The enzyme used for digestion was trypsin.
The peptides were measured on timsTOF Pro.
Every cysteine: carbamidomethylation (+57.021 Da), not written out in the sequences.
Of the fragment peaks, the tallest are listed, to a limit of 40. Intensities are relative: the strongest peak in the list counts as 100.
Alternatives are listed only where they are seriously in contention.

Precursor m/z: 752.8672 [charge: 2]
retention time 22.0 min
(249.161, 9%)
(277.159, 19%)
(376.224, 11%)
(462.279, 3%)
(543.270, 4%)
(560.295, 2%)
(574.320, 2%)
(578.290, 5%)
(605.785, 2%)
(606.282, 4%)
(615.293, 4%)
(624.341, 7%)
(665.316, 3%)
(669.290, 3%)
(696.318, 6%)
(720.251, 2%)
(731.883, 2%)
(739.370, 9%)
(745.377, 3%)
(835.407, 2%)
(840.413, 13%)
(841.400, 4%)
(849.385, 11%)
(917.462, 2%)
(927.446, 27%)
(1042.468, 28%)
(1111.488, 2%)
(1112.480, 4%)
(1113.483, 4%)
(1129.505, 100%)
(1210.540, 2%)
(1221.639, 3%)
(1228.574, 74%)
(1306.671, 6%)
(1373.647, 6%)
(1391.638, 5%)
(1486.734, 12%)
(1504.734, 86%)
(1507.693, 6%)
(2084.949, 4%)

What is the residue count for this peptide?
Its length is 13 residues.

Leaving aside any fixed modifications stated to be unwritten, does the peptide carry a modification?
Nope.

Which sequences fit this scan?
LYVSDSTDYSLNK, 99%

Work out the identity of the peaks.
[(249.161, "a2"), (277.159, "b2"), (376.224, "b3"), (578.290, "b5"), (605.785, "y11-H2O^2"), (606.282, "y11-NH3^2"), (624.341, "y5"), (665.316, "b6"), (696.318, "y12^2"), (739.370, "y6"), (840.413, "y7"), (927.446, "y8"), (1042.468, "y9"), (1111.488, "y10-H2O"), (1112.480, "y10-NH3"), (1113.483, "b10-H2O"), (1129.505, "y10"), (1228.574, "y11"), (1391.638, "y12")]

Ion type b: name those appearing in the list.
b2, b3, b5 and b6.

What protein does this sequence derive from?
Uncharacterized protein (AM587_10008044, A0A0W8BV22), residues 468 to 480; number of other genes with the same peptide: 4.

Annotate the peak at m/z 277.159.
The peak at m/z 277.159 is the ion b2, which here means the first 2 residues (LY), charge 1+.

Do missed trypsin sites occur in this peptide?
No.